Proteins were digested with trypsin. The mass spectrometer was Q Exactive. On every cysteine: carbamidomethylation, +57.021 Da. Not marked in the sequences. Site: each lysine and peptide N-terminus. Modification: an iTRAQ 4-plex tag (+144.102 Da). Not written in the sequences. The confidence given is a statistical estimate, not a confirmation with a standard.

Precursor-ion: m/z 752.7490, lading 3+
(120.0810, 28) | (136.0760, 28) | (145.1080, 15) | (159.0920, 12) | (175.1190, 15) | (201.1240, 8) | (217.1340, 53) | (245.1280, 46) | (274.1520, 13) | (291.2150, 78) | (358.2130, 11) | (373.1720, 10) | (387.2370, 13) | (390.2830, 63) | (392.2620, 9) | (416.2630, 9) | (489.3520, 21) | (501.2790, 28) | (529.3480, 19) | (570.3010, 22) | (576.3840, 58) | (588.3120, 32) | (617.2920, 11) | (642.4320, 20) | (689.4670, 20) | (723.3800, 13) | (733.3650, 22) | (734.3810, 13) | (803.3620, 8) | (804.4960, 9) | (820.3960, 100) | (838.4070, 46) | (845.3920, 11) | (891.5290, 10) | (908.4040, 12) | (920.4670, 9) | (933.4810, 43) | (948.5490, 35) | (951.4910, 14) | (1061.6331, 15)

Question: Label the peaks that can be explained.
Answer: 291.2150 [y1]; 390.2830 [y2]; 489.3520 [y3]; 576.3840 [y4]; 689.4670 [y5]; 804.4960 [y6]; 891.5290 [y7]; 948.5490 [y8]; 1061.6331 [y9]; 274.1520 [b1]; 387.2370 [b2]; 501.2790 [b3]; 588.3120 [b4]; 838.4070 [b6]; 951.4910 [b7]; 570.3010 [b4-18]; 733.3650 [b5-18]; 820.3960 [b6-18]; 933.4810 [b7-18]; 201.1240 [internal-SI]; 217.1340 [internal-PF-28]; 245.1280 [internal-PF]; 358.2130 [internal-IPF]; 373.1720 [internal-LGSD]; 617.2920 [internal-PFLGSD]; 120.0810 [imm(F)]; 136.0760 [imm(Y)]; 145.1080 [intact tag]

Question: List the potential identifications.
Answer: ELNSYSIPFLGSDISVVK - confident, 99%

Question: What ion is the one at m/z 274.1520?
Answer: m/z: 274.1520 | Ion: b1 | Description: the first residue (E), charge 1+